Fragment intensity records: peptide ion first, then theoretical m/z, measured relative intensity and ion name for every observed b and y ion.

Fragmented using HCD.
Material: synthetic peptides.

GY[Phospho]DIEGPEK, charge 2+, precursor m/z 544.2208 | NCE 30
147.113, int 170 "y1" | 276.155, int 30 "y2" | 301.058, int 390 "b2" | 373.208, int 150 "y3" | 416.085, int 999 "b3"
430.230, int 809 "y4" | 529.169, int 70 "b4" | 559.272, int 509 "y5" | 658.212, int 40 "b5" | 672.356, int 260 "y6"
715.233, int 10 "b6" | 787.383, int 599 "y7"

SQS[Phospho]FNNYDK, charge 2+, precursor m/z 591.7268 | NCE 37
147.113, int 809 "y1" | 216.098, int 889 "b2" | 262.140, int 999 "y2" | 327.148, int 30 "y5^2" | 383.096, int 50 "b3"
425.203, int 829 "y3" | 539.246, int 689 "y4" | 653.289, int 909 "y5" | 800.357, int 669 "y6" | 967.356, int 100 "y7"

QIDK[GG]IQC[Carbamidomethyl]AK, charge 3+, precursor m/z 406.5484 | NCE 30
147.113, int 340 "y1" | 218.150, int 300 "y2" | 242.150, int 70 "b2" | 310.165, int 60 "y5^2" | 357.177, int 80 "b3"
378.181, int 889 "y3" | 431.234, int 40 "y6^2" | 488.748, int 40 "y7^2" | 506.239, int 999 "y4" | 545.290, int 30 "y8^2"
619.323, int 509 "y5" | 861.461, int 20 "y6" | 976.488, int 20 "y7"

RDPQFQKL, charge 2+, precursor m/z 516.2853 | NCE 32
132.102, int 30 "y1" | 249.127, int 50 "b4^2" | 260.197, int 360 "y2" | 272.135, int 430 "b2" | 322.661, int 50 "b5^2"
369.188, int 50 "b3" | 388.255, int 20 "y3" | 450.738, int 20 "b7^2" | 497.247, int 739 "b4" | 535.324, int 30 "y4"
644.315, int 639 "b5" | 760.435, int 100 "y6" | 772.374, int 999 "b6" | 875.462, int 10 "y7" | 900.469, int 60 "b7"

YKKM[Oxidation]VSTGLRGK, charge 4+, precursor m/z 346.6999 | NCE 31
147.113, int 46 "y1" | 204.134, int 70 "y2" | 237.163, int 23 "y4^2" | 265.674, int 232 "y5^2" | 284.152, int 23 "b4^2"
292.166, int 116 "b2" | 316.198, int 558 "y6^2" | 333.686, int 70 "b5^2" | 359.714, int 581 "y7^2" | 364.878, int 139 "y10^3"
377.202, int 23 "b6^2" | 394.222, int 23 "b10^3" | 407.576, int 325 "y11^3" | 409.248, int 116 "y8^2" | 420.261, int 46 "b3"
473.319, int 186 "y4" | 482.766, int 93 "y9^2" | 530.341, int 999 "y5" | 546.813, int 93 "y10^2" | 631.389, int 395 "y6"
718.421, int 325 "y7" | 817.489, int 46 "y8"

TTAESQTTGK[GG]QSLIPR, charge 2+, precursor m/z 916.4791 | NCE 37
175.119, int 140 "y1" | 203.103, int 140 "b2" | 272.172, int 999 "y2" | 274.140, int 50 "b3" | 385.256, int 210 "y3"
403.182, int 50 "b4" | 498.340, int 90 "y4" | 585.372, int 210 "y5" | 713.430, int 250 "y6" | 955.568, int 100 "y7"
1012.590, int 509 "y8" | 1113.637, int 549 "y9" | 1214.685, int 609 "y10" | 1342.744, int 150 "y11" | 1429.776, int 310 "y12"
1558.818, int 70 "y13" | 1629.855, int 70 "y14"

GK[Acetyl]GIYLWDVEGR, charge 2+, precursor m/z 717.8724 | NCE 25
175.119, int 10 "y1" | 228.134, int 370 "b2" | 232.140, int 80 "y2" | 285.156, int 370 "b3" | 361.183, int 80 "y3"
398.240, int 240 "b4" | 460.251, int 70 "y4" | 519.256, int 10 "y8^2" | 561.303, int 130 "b5" | 575.278, int 200 "y5"
674.387, int 140 "b6" | 689.362, int 40 "y11^2" | 761.358, int 450 "y6" | 860.466, int 60 "b7" | 874.442, int 360 "y7"
975.493, int 20 "b8" | 1037.505, int 999 "y8" | 1074.562, int 20 "b9" | 1150.589, int 110 "y9" | 1203.604, int 20 "b10"
1207.611, int 649 "y10"

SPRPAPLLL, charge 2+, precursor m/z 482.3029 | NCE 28
132.102, int 120 "y1" | 245.186, int 170 "y2" | 303.672, int 150 "b6^2" | 341.193, int 20 "b3" | 360.214, int 60 "b7^2"
416.756, int 60 "b8^2" | 455.323, int 20 "y4" | 509.283, int 170 "b5" | 719.420, int 999 "b7" | 832.504, int 250 "b8"

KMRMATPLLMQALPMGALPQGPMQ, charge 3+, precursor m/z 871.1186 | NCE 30
147.076, int 460 "y1" | 278.117, int 150 "y2" | 360.188, int 10 "b6^2" | 375.170, int 420 "y3" | 408.715, int 20 "b7^2"
416.244, int 30 "b3" | 432.191, int 569 "y4" | 465.257, int 120 "b8^2" | 521.799, int 250 "b9^2" | 547.284, int 10 "b4"
560.250, int 40 "y5" | 587.319, int 120 "b10^2" | 618.321, int 30 "b5" | 651.348, int 230 "b11^2" | 657.302, int 999 "y6"
686.867, int 390 "b12^2" | 719.369, int 70 "b6" | 743.409, int 210 "b13^2" | 770.387, int 70 "y7" | 791.935, int 20 "b14^2"
816.422, int 10 "b7" | 857.455, int 20 "b15^2" | 885.966, int 40 "b16^2" | 898.445, int 20 "y9" | 921.485, int 140 "b17^2"
929.506, int 50 "b8" | 978.027, int 170 "b18^2" | 1026.553, int 20 "b19^2" | 1042.590, int 80 "b9" | 1090.582, int 40 "b20^2"
1119.093, int 80 "b21^2" | 1126.538, int 180 "y11" | 1173.630, int 50 "b10" | 1233.140, int 10 "b23^2" | 1239.622, int 20 "y12"
1301.689, int 30 "b11" | 1372.726, int 40 "b12" | 1485.810, int 100 "b13"

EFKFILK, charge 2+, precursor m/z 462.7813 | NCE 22
147.113, int 949 "y1" | 260.197, int 440 "y2" | 277.118, int 80 "b2" | 324.726, int 140 "y5^2" | 373.281, int 250 "y3"
398.260, int 999 "y6^2" | 405.213, int 20 "b3" | 520.349, int 589 "y4" | 552.282, int 50 "b4" | 648.444, int 549 "y5"
665.366, int 150 "b5" | 778.450, int 290 "b6" | 795.513, int 70 "y6"

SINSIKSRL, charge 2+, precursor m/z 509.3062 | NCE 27
201.123, int 320 "b2" | 288.203, int 20 "y2" | 308.711, int 10 "y5^2" | 315.166, int 150 "b3" | 352.227, int 80 "y6^2"
375.235, int 180 "y3" | 402.198, int 130 "b4" | 409.248, int 999 "y7^2" | 443.759, int 140 "b8^2" | 465.790, int 150 "y8^2"
503.330, int 549 "y4" | 515.282, int 20 "b5" | 616.414, int 230 "y5" | 703.446, int 370 "y6" | 817.489, int 899 "y7"

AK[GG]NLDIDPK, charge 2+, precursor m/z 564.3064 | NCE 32
147.113, int 70 "y1" | 244.166, int 999 "y2" | 314.182, int 70 "b2" | 359.193, int 50 "y3" | 428.225, int 60 "b3"
472.277, int 60 "y4" | 528.788, int 30 "y8^2" | 541.309, int 40 "b4" | 587.304, int 80 "y5" | 656.336, int 40 "b5"
700.388, int 80 "y6" | 769.420, int 30 "b6" | 814.430, int 280 "y7" | 884.447, int 100 "b7"